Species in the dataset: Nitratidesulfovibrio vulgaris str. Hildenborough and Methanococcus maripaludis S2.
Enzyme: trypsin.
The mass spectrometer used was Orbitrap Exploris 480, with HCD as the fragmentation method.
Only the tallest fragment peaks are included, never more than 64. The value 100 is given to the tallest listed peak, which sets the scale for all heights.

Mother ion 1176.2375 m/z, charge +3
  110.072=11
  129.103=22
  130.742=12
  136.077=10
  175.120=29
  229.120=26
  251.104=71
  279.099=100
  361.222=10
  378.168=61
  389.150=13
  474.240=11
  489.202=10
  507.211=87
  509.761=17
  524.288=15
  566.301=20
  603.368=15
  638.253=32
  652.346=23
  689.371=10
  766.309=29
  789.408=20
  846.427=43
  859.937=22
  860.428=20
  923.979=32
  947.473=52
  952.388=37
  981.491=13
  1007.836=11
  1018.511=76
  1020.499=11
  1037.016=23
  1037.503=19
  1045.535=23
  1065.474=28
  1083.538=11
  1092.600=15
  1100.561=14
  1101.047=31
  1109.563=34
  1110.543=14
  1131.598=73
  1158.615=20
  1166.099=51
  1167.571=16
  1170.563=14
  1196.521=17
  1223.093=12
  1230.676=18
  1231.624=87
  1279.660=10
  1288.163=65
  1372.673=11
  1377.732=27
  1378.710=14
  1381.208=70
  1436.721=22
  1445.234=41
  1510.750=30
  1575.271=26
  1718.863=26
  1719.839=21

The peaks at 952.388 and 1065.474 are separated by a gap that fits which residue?
With a residue mass of 113.084, leucine or isoleucine (L/I) matches the gap of 113.086.

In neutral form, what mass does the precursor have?
3525.691 Da, found by subtracting 1.00728 from the m/z and multiplying the difference by 3.

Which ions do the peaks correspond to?
175.120: y_1 +R, 361.222: y_3 +SV, 524.288: y_4 +Y, 652.346: y_5 +Q, 789.408: y_6 +H, 846.427: y_7 +G, 947.473: y_8 +T, 474.240: y_8^2, 1018.511: y_9 +A, 509.761: y_9^2, 1131.598: y_10 +I, 566.301: y_10^2, 1230.676: y_11 +V, 1377.732: y_12 +F, 689.371: y_12^2, 1718.863: y_15 +PED, 859.937: y_15^2, 923.979: y_16^2 +K, 981.491: y_17^2 +D, 1045.535: y_18^2 +Q, 1109.563: y_19^2 +Q, 1166.099: y_20^2 +L, 1231.624: y_21^2 +M, 1288.163: y_22^2 +L, 1381.208: y_23^2 +W, 1445.234: y_24^2 +Q, 1510.750: y_25^2 +M, 1575.271: y_26^2 +E, 1083.538: y_27^3 +V, 279.099: b_2 +DY, 378.168: b_3 +V, 507.211: b_4 +E, 638.253: b_5 +M, 766.309: b_6 +Q, 952.388: b_7 +W, 1065.474: b_8 +L, 1196.521: b_9 +M, 1037.016: y_18-NH3^2, 1100.561: y_19-H2O^2, 1101.047: y_19-NH3^2, 1223.093: y_21-NH3^2, 1279.660: y_22-NH3^2, 1372.673: y_23-NH3^2, 1436.721: y_24-NH3^2, 489.202: b_4-H2O, 251.104: a_2, 1170.563: parent-NH3^3, 229.120: internal-VE, 389.150: internal-EMQ, 110.072: imm H, 136.077: imm Y

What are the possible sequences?
DYVEMQWLMLQQDKPEDFVIATGHQYSVR
Assignment confidence: 0.99